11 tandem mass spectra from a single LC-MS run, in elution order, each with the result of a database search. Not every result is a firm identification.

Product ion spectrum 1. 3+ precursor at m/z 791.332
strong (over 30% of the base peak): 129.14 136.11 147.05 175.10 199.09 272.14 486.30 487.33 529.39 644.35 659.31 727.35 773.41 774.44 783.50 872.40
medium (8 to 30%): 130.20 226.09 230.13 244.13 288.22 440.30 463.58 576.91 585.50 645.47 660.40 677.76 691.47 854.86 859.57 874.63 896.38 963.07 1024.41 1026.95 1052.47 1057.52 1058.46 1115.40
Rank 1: YEKEFGDGSDENEVEDQEPR
Assignment confidence: 90%
Lower-ranked matches: none in contention
Share of listed intensity explained: 31%
Protein: DnaJ homolog subfamily C member 21 (Dnajc21, E9Q8D0)
Protein's organism: Mus musculus
Order not fixed by the main ion series: Y1-E2, K3-G8, S9-E11, N12-E13, Q17-E18
Identified fragments: 773.41 = y6; 272.14 = y2; 872.40 = y7; 136.11 = imm. Y; 644.35 = y5; 147.05 = b2^2; 175.10 = y1; 529.39 = y4; 677.76 = b12-17^2 or b12-18^2; 1115.40 = y9; 463.58 = b8^2

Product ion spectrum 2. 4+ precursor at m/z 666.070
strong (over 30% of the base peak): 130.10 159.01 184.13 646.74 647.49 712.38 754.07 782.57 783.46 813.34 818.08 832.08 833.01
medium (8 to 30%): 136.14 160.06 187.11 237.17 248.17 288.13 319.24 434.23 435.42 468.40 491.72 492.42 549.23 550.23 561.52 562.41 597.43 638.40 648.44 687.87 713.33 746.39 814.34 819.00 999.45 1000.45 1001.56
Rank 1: no peptide assigned

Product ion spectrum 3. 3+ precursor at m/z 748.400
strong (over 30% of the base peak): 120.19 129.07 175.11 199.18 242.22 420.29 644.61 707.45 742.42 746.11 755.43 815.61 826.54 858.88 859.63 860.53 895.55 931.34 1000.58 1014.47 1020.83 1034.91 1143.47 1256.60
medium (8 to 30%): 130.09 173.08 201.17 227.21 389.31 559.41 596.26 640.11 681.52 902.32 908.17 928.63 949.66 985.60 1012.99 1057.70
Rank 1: no confident match

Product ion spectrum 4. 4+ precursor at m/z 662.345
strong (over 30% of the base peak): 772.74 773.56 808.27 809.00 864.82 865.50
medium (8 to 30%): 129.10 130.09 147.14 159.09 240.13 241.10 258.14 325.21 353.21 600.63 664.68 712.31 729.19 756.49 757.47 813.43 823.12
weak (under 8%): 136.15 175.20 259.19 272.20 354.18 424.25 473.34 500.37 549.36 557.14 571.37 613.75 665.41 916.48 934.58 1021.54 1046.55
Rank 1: no peptide assigned

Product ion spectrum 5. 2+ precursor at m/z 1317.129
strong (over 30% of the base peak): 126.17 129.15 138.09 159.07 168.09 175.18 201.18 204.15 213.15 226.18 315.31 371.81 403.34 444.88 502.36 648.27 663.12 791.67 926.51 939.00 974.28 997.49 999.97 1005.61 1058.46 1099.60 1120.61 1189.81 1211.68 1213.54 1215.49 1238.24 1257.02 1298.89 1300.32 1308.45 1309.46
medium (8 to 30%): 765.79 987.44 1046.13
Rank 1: LVKEGEHVIDQGDDGDNFYVIDR
Assignment confidence: 90%
Lower-ranked matches: none in contention
Share of listed intensity explained: 27%
Protein: cAMP-dependent protein kinase type II-beta regulatory subunit (Prkar2b, P31324)
Protein's organism: Mus musculus
Order not fixed by the main ion series: L1-V2, K3-I9, Q11-D13, D14-D16, N17-Y19, I21-D22
Identified fragments: 175.18 = y1; 926.51 = y7; 1308.45 = precursor-18^2; 1120.61 = b10; 403.34 = y3; 213.15 = b2; 502.36 = y4; 1213.54 = y10; 1005.61 = b9; 987.44 = b9-18

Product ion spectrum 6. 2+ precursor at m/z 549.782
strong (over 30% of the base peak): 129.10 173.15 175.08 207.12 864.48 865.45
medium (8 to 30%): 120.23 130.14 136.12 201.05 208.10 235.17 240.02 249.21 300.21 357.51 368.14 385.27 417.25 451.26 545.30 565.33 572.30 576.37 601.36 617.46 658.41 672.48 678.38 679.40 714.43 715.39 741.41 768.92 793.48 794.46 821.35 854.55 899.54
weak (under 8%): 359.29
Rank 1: SFADINLYR
Assignment confidence: 95%
Lower-ranked matches: none in contention
Share of listed intensity explained: 39%
Protein: GTPase NRas (Nras, P08556)
Protein's organism: Mus musculus
Order not fixed by the main ion series: S1-F2, L7-Y8
Identified fragments: 207.12 = a2; 175.08 = y1; 864.48 = y7; 136.12 = imm. Y; 120.23 = imm. F; 235.17 = b2; 678.38 = y5; 793.48 = y6; 565.33 = y4; 451.26 = y3

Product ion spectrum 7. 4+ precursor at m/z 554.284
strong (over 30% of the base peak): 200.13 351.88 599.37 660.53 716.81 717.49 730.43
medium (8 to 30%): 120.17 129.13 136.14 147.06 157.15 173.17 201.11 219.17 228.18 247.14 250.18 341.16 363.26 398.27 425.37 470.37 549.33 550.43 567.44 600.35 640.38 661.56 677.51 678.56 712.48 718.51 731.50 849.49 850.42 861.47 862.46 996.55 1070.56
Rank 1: ALREPYMDEIFHLPQAQR
Assignment confidence: 98%
Lower-ranked matches: none in contention
Share of listed intensity explained: 42%
Order not fixed by the main ion series: A1-R3, D8-I10, P14-R18
Identified fragments: 599.37 = y5; 730.43 = b6; 136.14 = imm. Y; 712.48 = y6; 677.51 = y11^2; 600.35 = y5 iso1; 731.50 = b6 iso1; 549.33 = b5-18; 425.37 = y7^2; 120.17 = imm. F; 861.47 = b7; 849.49 = y7; 157.15 = a2 or y1-18; 567.44 = b5; 470.37 = b4; 996.55 = y8; 341.16 = b3; 862.46 = b7 iso1

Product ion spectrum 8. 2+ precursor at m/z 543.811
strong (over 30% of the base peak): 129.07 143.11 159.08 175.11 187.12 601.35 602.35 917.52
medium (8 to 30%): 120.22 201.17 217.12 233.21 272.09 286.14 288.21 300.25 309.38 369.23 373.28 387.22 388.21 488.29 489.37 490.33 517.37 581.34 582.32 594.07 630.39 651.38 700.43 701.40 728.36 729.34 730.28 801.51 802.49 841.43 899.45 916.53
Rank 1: DLASVNNLLK
Assignment confidence: 80%
Lower-ranked matches: none in contention
Identified fragments: 601.35 = y5; 129.07 = y1-18; 700.43 = y6; 300.25 = b3; 201.17 = a2; 272.09 = a3; 369.23 = b4-18; 373.28 = y3; 387.22 = b4; 841.43 = y8-17

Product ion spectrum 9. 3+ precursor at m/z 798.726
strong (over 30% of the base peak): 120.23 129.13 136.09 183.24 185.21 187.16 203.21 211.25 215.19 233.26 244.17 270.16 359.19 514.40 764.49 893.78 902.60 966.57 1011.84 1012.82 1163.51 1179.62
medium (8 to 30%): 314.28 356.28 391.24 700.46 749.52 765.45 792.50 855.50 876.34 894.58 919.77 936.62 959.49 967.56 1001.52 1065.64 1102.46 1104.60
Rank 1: no peptide assigned

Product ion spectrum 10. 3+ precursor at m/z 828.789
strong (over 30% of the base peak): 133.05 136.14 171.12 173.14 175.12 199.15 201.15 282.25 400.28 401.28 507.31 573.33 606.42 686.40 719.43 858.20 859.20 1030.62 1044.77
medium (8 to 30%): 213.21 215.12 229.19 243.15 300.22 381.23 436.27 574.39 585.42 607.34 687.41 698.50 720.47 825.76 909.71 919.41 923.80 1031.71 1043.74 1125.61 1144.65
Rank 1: VVTVLEEPFVM(+15.99)VAENILGQPKR
Assignment confidence: 90%
Lower-ranked matches: none in contention
Share of listed intensity explained: 35%
Protein: Glutamate receptor ionotropic, delta-1 (Grid1, Q61627)
Protein's organism: Mus musculus
Order not fixed by the main ion series: L5-E7, P8-V10, M11-V12, A13-I16, G18-Q19, P20-K21
Identified fragments: 858.20 = y15^2; 171.12 = a2; 686.40 = y12^2; 175.12 = y1; 199.15 = b2; 282.25 = b3-18; 400.28 = y3; 300.22 = b3; 585.42 = y5; 1043.74 = y18^2; 381.23 = b4-18; 1125.61 = y10; 698.50 = y6

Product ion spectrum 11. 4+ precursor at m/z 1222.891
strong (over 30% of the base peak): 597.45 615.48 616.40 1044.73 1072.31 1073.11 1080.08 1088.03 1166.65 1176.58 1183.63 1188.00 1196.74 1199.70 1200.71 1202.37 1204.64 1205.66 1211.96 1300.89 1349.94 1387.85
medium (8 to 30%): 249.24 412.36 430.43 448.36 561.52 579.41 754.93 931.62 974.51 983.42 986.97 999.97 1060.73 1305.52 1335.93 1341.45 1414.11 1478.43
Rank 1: no reliable match

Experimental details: In terms of species, the sample is from Mus musculus. Experimental condition: strain: Swiss; material: brain synaptic membrane fraction; time: postnatal day 15; extract: immunoprecipitation, on-bead tryptic digest. The peptides result from digestion with trypsin. Spectra were recorded on Orbitrap Fusion Lumos using HCD fragmentation. Expect fragment mass errors of up to 0.5 m/z.